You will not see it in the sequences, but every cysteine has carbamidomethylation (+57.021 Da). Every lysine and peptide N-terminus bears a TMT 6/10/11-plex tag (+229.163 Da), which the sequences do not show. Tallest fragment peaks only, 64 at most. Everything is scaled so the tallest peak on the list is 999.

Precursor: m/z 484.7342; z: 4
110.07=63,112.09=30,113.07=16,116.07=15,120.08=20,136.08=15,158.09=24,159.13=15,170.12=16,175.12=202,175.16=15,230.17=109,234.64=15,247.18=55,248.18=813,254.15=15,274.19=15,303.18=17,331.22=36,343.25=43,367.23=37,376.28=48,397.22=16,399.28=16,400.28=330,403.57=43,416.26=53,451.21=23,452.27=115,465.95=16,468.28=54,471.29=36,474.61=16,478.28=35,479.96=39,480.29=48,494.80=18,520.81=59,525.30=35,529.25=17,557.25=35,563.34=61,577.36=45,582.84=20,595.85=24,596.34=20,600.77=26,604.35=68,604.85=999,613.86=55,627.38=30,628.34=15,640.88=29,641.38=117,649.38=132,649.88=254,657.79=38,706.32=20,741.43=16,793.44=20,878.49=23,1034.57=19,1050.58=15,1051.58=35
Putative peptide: HTGPNSPDTANDGFVR with a sodium ion in place of a proton (+21.982 Da) (unlocalised)
Assignment confidence: 0.90
Peak annotations: 175.12 -> y1; 230.17 -> intact tag; 110.07 -> imm. H; 468.28 -> b2; 657.79 -> y12^2; 367.23 -> b1; 478.28 -> y4; 525.30 -> b3; 557.25 -> y10^2; 112.09 -> imm. R-NH3; 600.77 -> y11^2; 158.09 -> y1-NH3; 706.32 -> y13^2; 120.08 -> imm. F; 529.25 -> b8^2; 254.15 -> b3-H2O^2; 234.64 -> b2^2; 274.19 -> y2

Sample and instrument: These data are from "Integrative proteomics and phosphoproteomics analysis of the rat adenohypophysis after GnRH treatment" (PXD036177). The sample analysed here came from Rattus norvegicus. Protease for the digest: trypsin. MS2 spectra: HCD, acquired on Q Exactive HF.